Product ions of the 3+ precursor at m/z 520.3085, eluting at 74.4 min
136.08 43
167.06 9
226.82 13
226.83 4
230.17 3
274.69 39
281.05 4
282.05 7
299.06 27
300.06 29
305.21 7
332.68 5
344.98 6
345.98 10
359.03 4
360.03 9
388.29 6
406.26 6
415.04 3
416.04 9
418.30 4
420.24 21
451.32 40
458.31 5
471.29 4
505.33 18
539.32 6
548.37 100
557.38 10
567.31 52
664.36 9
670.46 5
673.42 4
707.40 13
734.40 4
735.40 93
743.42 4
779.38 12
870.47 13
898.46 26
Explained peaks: 136.08 = imm(Y); 274.69 = y2^2+; 305.21 = tag ion; 420.24 = b1; 451.32 = y1; 539.32 = a2; 548.37 = y2; 567.31 = b2; 664.36 = b3; 707.40 = a4; 735.40 = b4; 870.47 = a5; 898.46 = b5
Best match: [+304.2071]-DFPAYLPK[+304.2071]
Confidence in the match: confident
PTMs: a TMTpro tag on the N-terminus and a TMTpro tag on K8 | Chemical formula: C63[13C]14H117N11[15N]4O18 | Calculated mass: 1557.9052 Da | Precursor error: -1.0 ppm | Explained intensity: 67% | Cleavages seen: 7 of 7 | Measured neutral mass: 1557.904 Da | Residues the ladder does not order: none

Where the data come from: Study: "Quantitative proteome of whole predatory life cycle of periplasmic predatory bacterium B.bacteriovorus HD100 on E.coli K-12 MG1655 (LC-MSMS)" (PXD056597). The sample analysed here came from Bdellovibrio bacteriovorus HD100. The sample: strain: HD100 and K-12 MG1655; material: cell pellet; genotype: wild type; medium: Ca/HEPES buffer. The digesting enzyme was trypsin. Spectra were acquired on Orbitrap Fusion Lumos.